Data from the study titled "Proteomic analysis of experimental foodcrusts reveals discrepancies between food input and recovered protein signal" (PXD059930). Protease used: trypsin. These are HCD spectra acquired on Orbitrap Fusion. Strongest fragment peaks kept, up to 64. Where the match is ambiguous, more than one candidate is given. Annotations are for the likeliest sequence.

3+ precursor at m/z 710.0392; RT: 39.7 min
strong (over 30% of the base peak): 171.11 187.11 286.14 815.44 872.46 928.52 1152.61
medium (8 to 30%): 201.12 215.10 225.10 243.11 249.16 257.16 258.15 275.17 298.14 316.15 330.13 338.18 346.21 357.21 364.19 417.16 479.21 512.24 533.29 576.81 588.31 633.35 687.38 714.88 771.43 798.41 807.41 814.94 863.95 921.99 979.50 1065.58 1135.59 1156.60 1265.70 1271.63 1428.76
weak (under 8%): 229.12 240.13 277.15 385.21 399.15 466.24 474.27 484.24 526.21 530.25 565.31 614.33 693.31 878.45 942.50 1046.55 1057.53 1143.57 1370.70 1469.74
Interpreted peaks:
ion	m/z
y(2)	275.17
y(3)	346.21
y(4)	474.27
y(5)	588.31
y(6)	687.38
y(7)	815.44
y(8)	928.52
y(9)	1065.58
y(9) 2+	533.29
y(10)	1152.61
y(10) 2+	576.81
y(11)	1265.70
y(11) 2+	633.35
y(12)	1428.76
y(12) 2+	714.88
y(13) 2+	771.43
y(14) 2+	814.94
y(15) 2+	872.46
y(16) 2+	921.99
y(17) 2+	979.50
b(2)	171.11
b(3)	286.14
b(4)	385.21
y(2)-H2O	257.16
y(7)-NH3	798.41
y(10)-NH3	1135.59
y(15)-NH3 2+	863.95
a(3)	258.15
a(4)	357.21
DV-CO internal	187.11
SL internal	201.12
DV internal	215.10
SH internal	225.10
LD internal	229.12
NQ internal	243.11
LY-CO internal	249.16
LY internal	277.15
DSL-H2O internal	298.14
DSL internal	316.15
DVD internal	330.13
ISH internal	338.18
SLY internal	364.19
DVDS internal	417.16
SHIQ internal	466.24
DSLY internal	479.21
Best hit: GLDVDSLYISHIQVNQAQK (0.99)
Elemental formula: C93H150N26O31 | Precursor error: -0.1 ppm | Explained intensity: 87% | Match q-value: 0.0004